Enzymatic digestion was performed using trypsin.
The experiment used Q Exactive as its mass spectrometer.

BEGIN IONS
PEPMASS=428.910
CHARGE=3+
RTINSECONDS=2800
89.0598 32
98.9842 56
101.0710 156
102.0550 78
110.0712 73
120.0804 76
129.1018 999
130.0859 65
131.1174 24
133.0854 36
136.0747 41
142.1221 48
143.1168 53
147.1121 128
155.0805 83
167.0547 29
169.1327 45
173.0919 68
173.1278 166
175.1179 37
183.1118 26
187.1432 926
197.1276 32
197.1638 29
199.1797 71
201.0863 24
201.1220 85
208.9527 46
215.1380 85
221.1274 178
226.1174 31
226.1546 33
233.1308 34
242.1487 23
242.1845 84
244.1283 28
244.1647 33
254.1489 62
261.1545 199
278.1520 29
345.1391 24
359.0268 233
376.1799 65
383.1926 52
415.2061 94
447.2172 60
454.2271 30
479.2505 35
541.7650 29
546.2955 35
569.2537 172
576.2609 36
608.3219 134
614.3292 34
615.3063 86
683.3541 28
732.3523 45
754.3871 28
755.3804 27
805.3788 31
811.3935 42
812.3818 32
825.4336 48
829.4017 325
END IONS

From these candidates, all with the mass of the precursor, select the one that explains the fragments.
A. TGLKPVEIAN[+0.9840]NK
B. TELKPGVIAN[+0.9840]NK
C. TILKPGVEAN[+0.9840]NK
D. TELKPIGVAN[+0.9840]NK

TILKPGVEAN[+0.9840]NK, listed as C.

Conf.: good
Matched peaks:
102.0550 → E immonium
129.1018 → y(1)-H2O
130.0859 → y(1)-NH3
147.1121 → y(1)
187.1432 → a(2)
197.1276 → b(2)-H2O
215.1380 → b(2)
244.1283 → y(2)-NH3
254.1489 → int(PGV)
261.1545 → y(2)
376.1799 → y(3)
383.1926 → int(PGVE)
415.2061 → y(8)++
447.2172 → y(4)
454.2271 → int(PGVEA)
479.2505 → y(9)++
569.2537 → int(PGVEAN[+0.9840])
576.2609 → y(5)
732.3523 → y(7)
811.3935 → y(8)-H2O
812.3818 → y(8)-NH3
829.4017 → y(8)